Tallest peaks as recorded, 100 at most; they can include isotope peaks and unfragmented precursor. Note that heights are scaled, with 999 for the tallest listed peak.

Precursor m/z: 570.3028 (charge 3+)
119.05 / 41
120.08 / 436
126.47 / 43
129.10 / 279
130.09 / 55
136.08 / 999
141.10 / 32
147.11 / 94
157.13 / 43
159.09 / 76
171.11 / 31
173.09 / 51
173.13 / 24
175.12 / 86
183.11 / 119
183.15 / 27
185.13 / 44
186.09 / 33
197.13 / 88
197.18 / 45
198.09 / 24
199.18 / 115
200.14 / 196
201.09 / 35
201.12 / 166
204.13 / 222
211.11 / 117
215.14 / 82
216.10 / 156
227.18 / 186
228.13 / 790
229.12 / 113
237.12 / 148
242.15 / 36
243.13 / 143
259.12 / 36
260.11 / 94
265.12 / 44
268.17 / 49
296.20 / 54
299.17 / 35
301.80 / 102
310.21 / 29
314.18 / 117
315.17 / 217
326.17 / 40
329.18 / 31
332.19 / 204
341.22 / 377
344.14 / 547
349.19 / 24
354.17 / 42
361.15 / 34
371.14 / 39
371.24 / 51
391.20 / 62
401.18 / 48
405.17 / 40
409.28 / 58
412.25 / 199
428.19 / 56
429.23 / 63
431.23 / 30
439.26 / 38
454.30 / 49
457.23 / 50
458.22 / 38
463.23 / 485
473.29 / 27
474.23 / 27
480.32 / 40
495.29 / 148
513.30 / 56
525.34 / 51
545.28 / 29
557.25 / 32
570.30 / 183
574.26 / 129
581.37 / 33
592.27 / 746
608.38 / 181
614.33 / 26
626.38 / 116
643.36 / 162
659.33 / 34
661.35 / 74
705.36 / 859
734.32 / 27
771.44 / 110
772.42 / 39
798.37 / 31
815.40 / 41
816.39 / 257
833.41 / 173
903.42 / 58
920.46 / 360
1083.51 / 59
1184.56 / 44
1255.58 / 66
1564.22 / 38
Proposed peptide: INILATYSQLEMQGK (99%)
Modified residues: none | Precursor mass error: +0.0 ppm | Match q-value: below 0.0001 | From protein: Signal recognition particle subunit SRP72 (SMACR_07024, A0A8S9A1F2) | Residues: 149-163 | Observed mass: 1707.887 Da | Residues the ladder does not order: I1-N2
Annotated peaks:
129.10 → y(1)-H2O+
130.09 → y(1)-NH3+
136.08 → immonium Y
147.11 → y(1)+
157.13 → LA-CO internal
173.09 → AT internal
185.13 → LA internal
186.09 → QG internal
198.09 → SQ-H2O internal
199.18 → IL-CO internal
200.14 → a(2)+
204.13 → y(2)+
211.11 → b(2)-NH3+
215.14 → LE-CO internal
216.10 → SQ internal
227.18 → IL internal
228.13 → b(2)+
237.12 → TY-CO internal
242.15 → QL internal
243.13 → LE internal
260.11 → MQ internal
265.12 → TY internal
314.18 → y(3)-H2O+
315.17 → y(3)-NH3+
329.18 → SQL internal
332.19 → y(3)+
341.22 → b(3)+
412.25 → NILA internal
454.30 → b(4)+
458.22 → SQLE internal
463.23 → y(4)+
525.34 → b(5)+
570.30 → prec+++
574.26 → y(5)-H2O+
592.27 → y(5)+
608.38 → b(6)-H2O+
626.38 → b(6)+
705.36 → y(6)+
771.44 → b(7)-H2O+
772.42 → b(7)-NH3+
815.40 → y(7)-H2O+
816.39 → y(7)-NH3+
833.41 → y(7)+
903.42 → y(8)-NH3+
920.46 → y(8)+
1083.51 → y(9)+
1184.56 → y(10)+
1255.58 → y(11)+

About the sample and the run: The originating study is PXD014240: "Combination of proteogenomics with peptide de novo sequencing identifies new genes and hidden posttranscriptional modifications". Sample species: Sordaria macrospora. The sample: strain: R19027 (wild type); genotype: wild type; genome: PRJNA391581; material: mycelium; time: 7 days; medium: BMM liquid medium; method: trypsin digestion, pH 8. Digestion enzyme: trypsin.